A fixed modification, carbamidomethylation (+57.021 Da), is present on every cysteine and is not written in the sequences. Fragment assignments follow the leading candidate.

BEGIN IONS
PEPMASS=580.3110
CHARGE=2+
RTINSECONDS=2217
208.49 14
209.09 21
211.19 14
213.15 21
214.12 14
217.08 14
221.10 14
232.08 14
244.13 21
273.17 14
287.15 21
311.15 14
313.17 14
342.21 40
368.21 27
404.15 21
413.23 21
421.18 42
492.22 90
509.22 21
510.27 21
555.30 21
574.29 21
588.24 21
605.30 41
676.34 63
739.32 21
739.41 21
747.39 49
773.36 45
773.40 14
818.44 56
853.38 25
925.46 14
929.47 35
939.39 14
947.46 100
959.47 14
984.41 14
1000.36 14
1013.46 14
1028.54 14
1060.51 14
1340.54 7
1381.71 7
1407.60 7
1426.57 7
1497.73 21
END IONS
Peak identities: 244.13 is y2-NH3 | 342.21 is b3 | 404.15 is y3-NH3 | 421.18 is y3 | 492.22 is y4 | 555.30 is b6 | 605.30 is y5 | 676.34 is y6 | 747.39 is y7 | 929.47 is y9-H2O | 947.46 is y9
Rank 1: VLEAAAIACNK, 99%
Mods: only the fixed ones; Chemical formula: C49H86N14O16S; Error: +0.6 ppm; Backbone bonds with an ion: 7 of 10; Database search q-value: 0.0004; Observed mass: 1158.607 Da; Stretches of unproven order: V1-L2, C9-K11

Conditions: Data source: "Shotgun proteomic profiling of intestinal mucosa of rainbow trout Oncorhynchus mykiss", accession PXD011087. The sample was sourced from Oncorhynchus mykiss. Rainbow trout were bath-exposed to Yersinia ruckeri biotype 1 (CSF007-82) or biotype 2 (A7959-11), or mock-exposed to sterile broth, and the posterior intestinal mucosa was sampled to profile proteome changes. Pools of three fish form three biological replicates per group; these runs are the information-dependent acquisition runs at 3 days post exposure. Recorded for this sample: material: posterior intestinal mucosa; treatment: Yersinia ruckeri biotype 1 (CSF007-82) bath exposure; time: 3 days post exposure; extract: FASP tryptic digest. Proteins were proteolysed with trypsin. Spectrometer: TripleTOF 5600.